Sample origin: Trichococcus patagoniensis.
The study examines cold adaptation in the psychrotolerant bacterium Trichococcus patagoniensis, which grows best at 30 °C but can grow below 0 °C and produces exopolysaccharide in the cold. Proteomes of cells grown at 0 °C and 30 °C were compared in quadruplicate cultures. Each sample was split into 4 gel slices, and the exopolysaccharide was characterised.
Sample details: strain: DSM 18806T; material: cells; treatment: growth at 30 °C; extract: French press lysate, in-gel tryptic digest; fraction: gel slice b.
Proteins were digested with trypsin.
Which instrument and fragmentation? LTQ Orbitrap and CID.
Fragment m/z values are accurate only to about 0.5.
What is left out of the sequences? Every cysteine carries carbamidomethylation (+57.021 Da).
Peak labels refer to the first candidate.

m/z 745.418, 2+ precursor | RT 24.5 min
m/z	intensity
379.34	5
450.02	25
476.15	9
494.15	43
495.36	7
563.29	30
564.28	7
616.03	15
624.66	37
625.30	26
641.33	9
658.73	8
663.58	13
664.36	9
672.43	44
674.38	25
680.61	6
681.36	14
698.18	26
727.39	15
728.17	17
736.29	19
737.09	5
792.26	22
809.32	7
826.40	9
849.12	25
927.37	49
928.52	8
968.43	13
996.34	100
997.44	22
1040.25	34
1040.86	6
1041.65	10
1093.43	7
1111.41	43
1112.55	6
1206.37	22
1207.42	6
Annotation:
494.15: y(4)
641.33: y(5)
698.18: y(6)
826.40: y(7)
927.37: y(8)
1040.25: y(9)
1111.41: y(10)
624.66: y(11)^2+
674.38: y(12)^2+
450.02: b(5)
563.29: b(6)
792.26: b(8)
849.12: b(9)
996.34: b(10)
1206.37: b(12)
672.43: b(13)^2+
476.15: y(4)-H2O
809.32: y(7)-NH3
736.29: precursor-H2O^2+
564.28: b(6) isotope
928.52: y(8) isotope
997.44: b(10) isotope
1112.55: y(10) isotope
1207.42: b(12) isotope
Candidate sequences:
#1 AAVHAITQGFPLHK - 99%
Formula: C69H108N20O17 | Monoisotopic mass: 1488.8201 Da | Explained intensity: 78% | Backbone bonds with an ion: 11 of 13 | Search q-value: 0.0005 | Source protein: Serine hydroxymethyltransferase (glyA, A0A2T5IN50) | Protein positions: 392-405 | Protein's organism: Trichococcus patagoniensis | Measured neutral mass: 1488.821 Da | Residues the ladder does not order: P11-L12